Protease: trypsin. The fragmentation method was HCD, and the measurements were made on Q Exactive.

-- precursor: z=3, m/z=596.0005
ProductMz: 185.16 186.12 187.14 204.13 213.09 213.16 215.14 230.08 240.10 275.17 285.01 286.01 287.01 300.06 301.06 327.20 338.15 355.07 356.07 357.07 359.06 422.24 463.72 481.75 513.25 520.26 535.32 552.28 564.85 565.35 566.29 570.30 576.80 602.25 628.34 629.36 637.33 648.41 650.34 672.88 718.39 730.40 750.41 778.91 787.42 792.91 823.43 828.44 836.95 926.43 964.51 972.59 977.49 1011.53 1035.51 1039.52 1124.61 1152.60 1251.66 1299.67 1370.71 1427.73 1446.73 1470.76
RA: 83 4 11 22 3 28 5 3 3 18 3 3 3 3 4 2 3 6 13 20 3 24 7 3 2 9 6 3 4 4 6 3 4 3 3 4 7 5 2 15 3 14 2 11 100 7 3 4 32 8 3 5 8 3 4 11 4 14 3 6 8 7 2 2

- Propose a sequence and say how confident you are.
  IVNDSERPVQIIFAGK (confidence 90%); or IVNDSERPQVIIFAGK (confidence 5%)

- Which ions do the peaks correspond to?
  787.42 [y14^2+]; 185.16 [a2]; 836.95 [y15^2+]; 213.16 [b2]; 422.24 [y4]; 204.13 [y2]; 275.17 [y3]; 672.88 [y12^2+]; 730.40 [y13^2+]; 778.91 [y14-NH3^2+]; 535.32 [y5]; 972.59 [y9]; 648.41 [y6]; 629.36 [y11^2+]; 828.44 [y15-NH3^2+]; 565.35 [y10^2+ isotope]; 564.85 [y10^2+]; 186.12 [y2-H2O]; 1251.66 [b11]; 230.08 [int ND]; 327.20 [b3]

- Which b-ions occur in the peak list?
  b2, b3 and b11.

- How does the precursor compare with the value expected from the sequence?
  The computed m/z is 596.0001; the error is therefore +0.7 ppm.